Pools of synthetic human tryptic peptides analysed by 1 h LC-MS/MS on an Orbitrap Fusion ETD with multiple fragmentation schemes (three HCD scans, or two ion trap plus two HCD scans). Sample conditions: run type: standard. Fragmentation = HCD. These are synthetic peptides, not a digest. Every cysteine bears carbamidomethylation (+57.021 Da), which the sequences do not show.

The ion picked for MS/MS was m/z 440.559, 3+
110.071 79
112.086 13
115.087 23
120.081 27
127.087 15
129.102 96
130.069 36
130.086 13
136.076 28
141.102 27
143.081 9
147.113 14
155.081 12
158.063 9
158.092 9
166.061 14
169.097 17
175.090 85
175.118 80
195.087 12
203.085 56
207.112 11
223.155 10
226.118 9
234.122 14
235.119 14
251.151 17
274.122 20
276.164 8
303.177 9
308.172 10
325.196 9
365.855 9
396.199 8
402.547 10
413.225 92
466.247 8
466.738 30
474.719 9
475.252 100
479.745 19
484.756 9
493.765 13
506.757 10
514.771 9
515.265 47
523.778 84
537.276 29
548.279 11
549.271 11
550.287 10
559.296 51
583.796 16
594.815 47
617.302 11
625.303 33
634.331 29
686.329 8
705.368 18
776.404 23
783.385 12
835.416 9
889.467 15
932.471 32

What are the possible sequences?
MAAPPARPDHTR (confident)

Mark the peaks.
m/z 110.07: Imm-H
m/z 112.09: Imm-R-NH3
m/z 115.09: int. AA-CO
m/z 141.10: int. AP-CO
m/z 143.08: int. AA
m/z 158.09: y1-NH3
m/z 169.10: int. AP
m/z 175.09: a2
m/z 175.12: y1
m/z 203.09: b2
m/z 274.12: b3
m/z 276.16: y2
m/z 325.20: int. PAR
m/z 396.20: y3-NH3
m/z 413.23: y3
m/z 466.25: y8-H2O²⁺
m/z 466.74: y8-NH3²⁺
m/z 475.25: y8²⁺
m/z 514.77: y9-H2O²⁺
m/z 515.27: y9-NH3²⁺
m/z 523.78: y9²⁺
m/z 537.28: int. PARPD
m/z 550.29: y10-H2O²⁺
m/z 559.30: y10²⁺
m/z 594.82: y11²⁺
m/z 625.30: y5
m/z 634.33: int. PPARPD
m/z 835.42: y7-NH3
m/z 932.47: y8-NH3

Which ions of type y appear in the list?
y1, y2, y3, y5, y8, y9, y10 and y11.

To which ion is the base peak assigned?
At m/z 475.252: y8²⁺, corresponding to the last 8 residues (PARPDHTR), charge 2+.

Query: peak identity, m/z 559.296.
m/z 559.296 is identified as y10²⁺, representing the last 10 residues (APPARPDHTR), charge 2+.

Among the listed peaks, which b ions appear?
b2 and b3.